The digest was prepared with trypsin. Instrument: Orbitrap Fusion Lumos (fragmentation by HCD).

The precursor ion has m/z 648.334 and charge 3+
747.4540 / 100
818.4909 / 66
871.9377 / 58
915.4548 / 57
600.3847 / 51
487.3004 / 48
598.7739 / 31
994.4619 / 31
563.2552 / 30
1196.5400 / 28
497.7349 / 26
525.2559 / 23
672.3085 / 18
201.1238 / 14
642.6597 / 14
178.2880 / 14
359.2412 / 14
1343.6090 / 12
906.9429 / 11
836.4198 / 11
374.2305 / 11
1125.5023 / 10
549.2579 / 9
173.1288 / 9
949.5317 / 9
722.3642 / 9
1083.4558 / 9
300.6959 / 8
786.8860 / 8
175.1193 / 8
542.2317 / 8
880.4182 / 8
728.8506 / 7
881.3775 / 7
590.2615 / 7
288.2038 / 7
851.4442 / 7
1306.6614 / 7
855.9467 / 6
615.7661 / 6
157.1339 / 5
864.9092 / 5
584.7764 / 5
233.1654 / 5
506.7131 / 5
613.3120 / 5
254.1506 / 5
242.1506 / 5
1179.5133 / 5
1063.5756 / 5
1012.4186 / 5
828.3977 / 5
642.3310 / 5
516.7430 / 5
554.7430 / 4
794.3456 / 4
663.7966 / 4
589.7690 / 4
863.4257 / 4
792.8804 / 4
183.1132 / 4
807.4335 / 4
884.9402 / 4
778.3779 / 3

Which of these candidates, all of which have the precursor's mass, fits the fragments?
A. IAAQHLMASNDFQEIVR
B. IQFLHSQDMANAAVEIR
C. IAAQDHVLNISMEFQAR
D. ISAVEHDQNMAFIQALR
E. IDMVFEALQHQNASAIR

ISAVEHDQNMAFIQALR, labeled D.

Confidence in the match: confident, 99%
Ions assigned: y6 (747.45); y7 (818.49); y15(2+) (871.94); y16(2+) (915.45); y5 (600.38); y4 (487.30); b11(2+) (598.77); b9 (994.46); b10(2+) (563.26); b11 (1196.54); b9(2+) (497.73); b12(2+) (672.31); b2 (201.12); precursor-NH3(3+) (642.66); y3 (359.24); b12 (1343.61); y16-NH3(2+) (906.94); y14(2+) (836.42); y6(2+) (374.23); b10 (1125.50); a2 (173.13); y8 (949.53); y12(2+) (722.36); y5(2+) (300.70); y13(2+) (786.89); y1 (175.12); b8 (880.42); b13(2+) (728.85); b11-NH3(2+) (590.26); y2 (288.20); y11 (1306.66); b3-H2O (254.15); internal IQ (242.15); b11-NH3 (1179.51); y9 (1063.58); b15(2+) (828.40); precursor-H2O(3+) (642.33); b10-NH3(2+) (554.74); b12-NH3(2+) (663.80); b11-H2O(2+) (589.77); y15-NH3(2+) (863.43); b14(2+) (792.88); b2-H2O (183.11); b16(2+) (884.94); y13-NH3(2+) (778.38)